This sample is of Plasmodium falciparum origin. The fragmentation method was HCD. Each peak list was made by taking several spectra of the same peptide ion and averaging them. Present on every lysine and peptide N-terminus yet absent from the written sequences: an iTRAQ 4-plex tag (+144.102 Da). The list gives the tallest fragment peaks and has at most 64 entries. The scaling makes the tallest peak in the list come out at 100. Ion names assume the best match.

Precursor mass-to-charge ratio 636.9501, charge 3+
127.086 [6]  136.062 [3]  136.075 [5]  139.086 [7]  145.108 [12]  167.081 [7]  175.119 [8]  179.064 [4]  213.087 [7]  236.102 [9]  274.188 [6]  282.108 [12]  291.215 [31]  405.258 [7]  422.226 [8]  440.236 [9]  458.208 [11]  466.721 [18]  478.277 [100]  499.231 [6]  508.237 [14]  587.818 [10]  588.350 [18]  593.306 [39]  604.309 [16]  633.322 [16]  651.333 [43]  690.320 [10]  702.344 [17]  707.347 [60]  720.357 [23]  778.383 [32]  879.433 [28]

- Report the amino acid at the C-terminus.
  Arginine (R)

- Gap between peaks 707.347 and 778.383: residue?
  The spacing of 71.036 matches alanine (A), whose residue mass is 71.037.

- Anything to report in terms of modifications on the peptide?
  Yes, modified as follows: phosphorylation on S6.

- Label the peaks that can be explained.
  175.119 [y1 +R] | 274.188 [y2 +V] | 478.277 [y4 +GF] | 593.306 [y5 +D] | 707.347 [y6 +N] | 778.383 [y7 +A] | 879.433 [y8 +T] | 440.236 [b3 +HTG] | 651.333 [b5 +PN] | 690.320 [y6-NH3] | 422.226 [b3-H2O] | 633.322 [b5-H2O] | 720.357 [b6-H3PO4] | 466.721 [b8-H3PO4^2] | 213.087 [int(PD)] | 145.108 [cleaved tag]

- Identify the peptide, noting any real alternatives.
  HTGPNS(ph)PDTANDGFVR
Confidence in the match: firm

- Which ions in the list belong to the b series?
  b3 and b5.